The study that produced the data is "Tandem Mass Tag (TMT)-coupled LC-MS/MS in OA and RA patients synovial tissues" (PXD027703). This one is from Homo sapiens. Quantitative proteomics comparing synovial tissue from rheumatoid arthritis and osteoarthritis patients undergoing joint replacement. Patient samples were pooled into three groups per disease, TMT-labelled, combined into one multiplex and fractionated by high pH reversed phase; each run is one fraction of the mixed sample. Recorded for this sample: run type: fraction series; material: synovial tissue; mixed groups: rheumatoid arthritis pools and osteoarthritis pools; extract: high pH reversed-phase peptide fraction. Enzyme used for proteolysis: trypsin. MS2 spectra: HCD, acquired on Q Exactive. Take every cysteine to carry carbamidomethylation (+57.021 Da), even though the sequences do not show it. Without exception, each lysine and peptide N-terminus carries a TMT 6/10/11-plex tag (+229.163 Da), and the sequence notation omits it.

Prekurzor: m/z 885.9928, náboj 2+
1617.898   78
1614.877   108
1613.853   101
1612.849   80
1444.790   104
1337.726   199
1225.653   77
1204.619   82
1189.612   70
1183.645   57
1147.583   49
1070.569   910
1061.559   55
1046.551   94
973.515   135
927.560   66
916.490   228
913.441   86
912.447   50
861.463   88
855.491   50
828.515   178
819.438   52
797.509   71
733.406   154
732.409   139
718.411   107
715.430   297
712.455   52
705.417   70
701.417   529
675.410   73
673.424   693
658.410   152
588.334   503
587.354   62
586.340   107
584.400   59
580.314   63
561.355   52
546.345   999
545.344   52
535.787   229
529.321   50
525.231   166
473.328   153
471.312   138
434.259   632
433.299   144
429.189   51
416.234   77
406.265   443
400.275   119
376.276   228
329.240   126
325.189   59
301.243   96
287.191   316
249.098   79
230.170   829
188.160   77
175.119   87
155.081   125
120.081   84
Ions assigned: 376.276 -> y1, 433.299 -> y2, 546.345 -> y3, 732.409 -> y5, 819.438 -> y6, 916.490 -> y7, 973.515 -> y8, 1070.569 -> y9, 535.787 -> y9²⁺, 1183.645 -> y10, 1337.726 -> y12, 287.191 -> b1, 434.259 -> b2, 588.334 -> b4, 701.417 -> b5, 855.491 -> b7, 529.321 -> y3-NH3, 406.265 -> a2, 673.424 -> a5, 155.081 -> internal PG, 325.189 -> internal GLPG, 525.231 -> internal PGPSGE, 120.081 -> immonium F, 230.170 -> intact tag
Candidate: GFPGLPGPSGEP[Oxidation]GK
Reliability: 0.90
PTMs: oxidation on P12
Elemental formula: C75[13C]8H129N17[15N]2O23
Precursor error: -0.4 ppm
Order not fixed by the main ion series: P3-G4, G10-E11